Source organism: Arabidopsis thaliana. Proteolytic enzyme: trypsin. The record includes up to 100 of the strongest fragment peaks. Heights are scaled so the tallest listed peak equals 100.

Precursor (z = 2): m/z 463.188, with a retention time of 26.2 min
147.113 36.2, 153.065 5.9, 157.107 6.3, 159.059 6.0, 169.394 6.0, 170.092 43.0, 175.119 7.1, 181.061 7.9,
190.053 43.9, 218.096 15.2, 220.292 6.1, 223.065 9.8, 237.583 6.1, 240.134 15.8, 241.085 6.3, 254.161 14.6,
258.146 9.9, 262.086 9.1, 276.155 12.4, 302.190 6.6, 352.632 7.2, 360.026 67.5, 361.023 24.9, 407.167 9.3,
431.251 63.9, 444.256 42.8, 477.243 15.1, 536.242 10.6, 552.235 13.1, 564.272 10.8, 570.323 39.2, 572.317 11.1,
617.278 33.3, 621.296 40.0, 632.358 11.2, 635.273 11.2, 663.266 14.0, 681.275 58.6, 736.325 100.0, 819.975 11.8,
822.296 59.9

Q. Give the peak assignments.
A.
y1 +R	175.119
y5	477.243
y6 +S	564.272
y7 +G	621.296
y8 +D	736.325
b1 +(ac)-M(ox)	190.053
y1-H2O	157.107

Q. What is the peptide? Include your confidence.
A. (ac)-M(ox)DGSGTGSR (near certain)